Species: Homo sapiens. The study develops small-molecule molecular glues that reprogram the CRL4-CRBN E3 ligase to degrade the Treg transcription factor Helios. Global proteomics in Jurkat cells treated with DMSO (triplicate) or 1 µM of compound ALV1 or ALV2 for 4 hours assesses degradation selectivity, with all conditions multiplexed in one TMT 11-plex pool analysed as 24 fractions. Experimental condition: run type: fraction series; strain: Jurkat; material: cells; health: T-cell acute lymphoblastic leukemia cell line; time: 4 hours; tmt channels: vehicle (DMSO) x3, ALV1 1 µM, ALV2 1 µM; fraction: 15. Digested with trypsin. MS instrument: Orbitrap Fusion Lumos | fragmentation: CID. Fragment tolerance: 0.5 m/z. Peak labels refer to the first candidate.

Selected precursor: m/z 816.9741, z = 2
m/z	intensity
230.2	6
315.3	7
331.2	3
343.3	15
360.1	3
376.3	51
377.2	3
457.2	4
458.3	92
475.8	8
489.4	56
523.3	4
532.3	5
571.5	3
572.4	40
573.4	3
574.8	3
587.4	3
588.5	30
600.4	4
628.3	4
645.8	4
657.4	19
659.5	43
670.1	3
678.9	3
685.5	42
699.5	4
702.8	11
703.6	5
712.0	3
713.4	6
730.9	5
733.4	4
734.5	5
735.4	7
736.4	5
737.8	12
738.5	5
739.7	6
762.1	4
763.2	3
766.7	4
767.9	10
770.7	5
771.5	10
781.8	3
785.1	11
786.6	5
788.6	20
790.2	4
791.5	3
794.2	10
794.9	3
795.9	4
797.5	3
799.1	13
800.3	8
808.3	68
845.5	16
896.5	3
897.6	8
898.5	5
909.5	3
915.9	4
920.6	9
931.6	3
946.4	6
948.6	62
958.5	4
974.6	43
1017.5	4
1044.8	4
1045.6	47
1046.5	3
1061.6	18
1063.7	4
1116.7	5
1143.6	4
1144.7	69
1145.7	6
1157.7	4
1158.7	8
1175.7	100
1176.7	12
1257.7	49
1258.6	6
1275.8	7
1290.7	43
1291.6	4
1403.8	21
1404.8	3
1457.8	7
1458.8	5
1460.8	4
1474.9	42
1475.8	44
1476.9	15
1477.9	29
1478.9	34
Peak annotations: a1 (315.3); b1 (343.3); y1 (376.3); y1 13C (377.2); b2 (458.3); y2 (489.4); y3-NH3 (571.5); b3 (572.4); b3 13C (573.4); y3 (588.5); a4 (657.4); y4 (659.5); b4 (685.5); y5-NH3 (771.5); y5 (788.6); precursor-H2O++ (808.3); b5 (845.5); y6-NH3 (931.6); y6 (948.6); b6 (974.6); b7 (1045.6); b7 13C (1046.5); y7 (1061.6); a8 (1116.7); b8 (1144.7); b8 13C (1145.7); y8-H2O (1157.7); y8-NH3 (1158.7); y8 (1175.7); y8 13C (1176.7); b9 (1257.7); b9 13C (1258.6); y9 (1290.7); y9 13C (1291.6)
Call: (tmt)-LDNIC(cam)EAVLK(tmt)
Conf.: secure
Modified residues: a TMT 6/10/11-plex tag on the N-terminus, carbamidomethylation on C5 and a TMT 6/10/11-plex tag on K10; Precursor error: +0.9 ppm; Explained intensity: 67%; Bonds covered: 9 of 9; Organism: Homo sapiens; Observed mass: 1631.934 Da; Stretches of unproven order: none